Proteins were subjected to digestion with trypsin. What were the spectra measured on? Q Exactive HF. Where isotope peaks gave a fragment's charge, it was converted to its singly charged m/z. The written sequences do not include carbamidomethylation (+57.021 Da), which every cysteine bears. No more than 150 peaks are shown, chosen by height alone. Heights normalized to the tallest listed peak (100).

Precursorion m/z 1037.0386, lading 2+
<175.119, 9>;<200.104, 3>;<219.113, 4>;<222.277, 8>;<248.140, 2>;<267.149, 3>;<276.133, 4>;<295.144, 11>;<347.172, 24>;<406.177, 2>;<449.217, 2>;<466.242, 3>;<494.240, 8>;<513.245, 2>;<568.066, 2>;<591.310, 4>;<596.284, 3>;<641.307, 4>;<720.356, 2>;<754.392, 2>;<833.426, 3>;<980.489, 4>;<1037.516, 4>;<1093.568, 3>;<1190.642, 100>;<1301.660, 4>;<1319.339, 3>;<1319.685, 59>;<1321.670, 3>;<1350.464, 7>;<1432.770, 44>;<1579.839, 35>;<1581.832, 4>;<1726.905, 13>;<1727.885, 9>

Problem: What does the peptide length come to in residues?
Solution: A total of 17 residues.

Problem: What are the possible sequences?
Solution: FAQFFIEPLFLESTLDR [0.99]

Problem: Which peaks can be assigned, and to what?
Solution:
  175.119 y1+
  591.310 y5+
  720.356 y6+
  1190.642 y10+
  1319.685 y11+
  1432.770 y12+
  1579.839 y13+
  1726.905 y14+
  219.113 b2+
  347.172 b3+
  494.240 b4+
  641.307 b5+
  754.392 b6+
  980.489 b8+
  1093.568 b9+
  466.242 a4+
  200.104 int. AQ
  248.140 int. QF-CO
  267.149 int. FF-CO
  276.133 int. QF
  295.144 int. FF

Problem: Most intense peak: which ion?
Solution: m/z 1190.642 is assigned as y10+, that is, the last 10 residues (PLFLESTLDR), charge 1+.

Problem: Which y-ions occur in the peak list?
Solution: y1, y5, y6, y10, y11, y12, y13 and y14.